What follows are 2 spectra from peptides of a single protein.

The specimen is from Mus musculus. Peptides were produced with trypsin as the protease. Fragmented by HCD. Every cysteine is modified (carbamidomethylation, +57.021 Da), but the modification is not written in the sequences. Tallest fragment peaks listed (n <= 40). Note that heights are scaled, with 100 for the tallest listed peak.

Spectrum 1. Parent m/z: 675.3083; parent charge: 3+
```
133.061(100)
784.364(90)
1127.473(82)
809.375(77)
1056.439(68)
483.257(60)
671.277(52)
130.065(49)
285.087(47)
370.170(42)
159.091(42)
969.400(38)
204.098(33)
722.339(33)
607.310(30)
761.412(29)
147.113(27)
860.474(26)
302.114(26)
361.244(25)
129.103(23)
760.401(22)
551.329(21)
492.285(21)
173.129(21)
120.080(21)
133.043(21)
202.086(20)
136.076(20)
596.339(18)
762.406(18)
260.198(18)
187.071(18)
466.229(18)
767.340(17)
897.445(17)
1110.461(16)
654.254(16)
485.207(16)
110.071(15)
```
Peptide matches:
#1 WDPTGNLLASCSDDMTLK (0.99)
Marked peaks: y1-H2O = 129.103, imm. C(cam) = 133.043, y1 = 147.113, imm. W = 159.091, y2 = 260.198, b2 = 302.114, y3 = 361.244, int PTGN = 370.170, int PTGNL = 483.257, y8++ = 485.207, y4 = 492.285, int PTGNLL = 596.339, y5 = 607.310, b6-NH3 = 654.254, b6 = 671.277, y6 = 722.339, b7-NH3 = 767.340, b7 = 784.364, y7 = 809.375, b8 = 897.445, y8 = 969.400, y9 = 1056.439, y10-NH3 = 1110.461, y10 = 1127.473

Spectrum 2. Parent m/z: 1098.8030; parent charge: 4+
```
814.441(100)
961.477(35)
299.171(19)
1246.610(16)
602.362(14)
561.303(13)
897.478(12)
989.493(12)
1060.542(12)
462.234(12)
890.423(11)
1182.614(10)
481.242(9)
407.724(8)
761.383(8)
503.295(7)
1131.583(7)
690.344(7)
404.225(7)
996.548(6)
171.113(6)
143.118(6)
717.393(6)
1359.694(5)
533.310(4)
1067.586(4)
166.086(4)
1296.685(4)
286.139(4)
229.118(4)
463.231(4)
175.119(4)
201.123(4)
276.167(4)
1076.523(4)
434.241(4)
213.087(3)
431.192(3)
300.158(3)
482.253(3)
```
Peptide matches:
#1 GLQYVEAEVSINEDGTLFDGRPIESLSLIDAVM(+15.99)PDVVQTR (0.95)
Marked peaks: a2 = 143.118, b2 = 171.113, y1 = 175.119, int SI = 201.123, int PD = 213.087, int VE = 229.118, y2 = 276.167, int DAV = 286.139, b3 = 299.171, y3 = 404.225, y7++ = 407.724, a4 = 434.241, b4 = 462.234, y8++ = 481.242, y4 = 503.295, a5 = 533.310, b5 = 561.303, y5 = 602.362, b6 = 690.344, y6 = 717.393, b7 = 761.383, y7 = 814.441, b8 = 890.423, y8-CH4SO = 897.478, y8 = 961.477, b9 = 989.493, y9-CH4SO = 996.548, y9 = 1060.542, y10-CH4SO = 1067.586, b10 = 1076.523, y10 = 1131.583, y11-CH4SO = 1182.614, y11 = 1246.610, y12 = 1359.694

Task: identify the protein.
F-box-like/WD repeat-containing protein TBL1XR1 (Tbl1xr1, Q8BHJ5).

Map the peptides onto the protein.
GLQYVEAEVSINEDGTLFDGRPIESLSLIDAVMPDVVQTR (56-95), WDPTGNLLASCSDDMTLK (357-374).

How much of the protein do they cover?
In residues: 58 of 514, or 11%.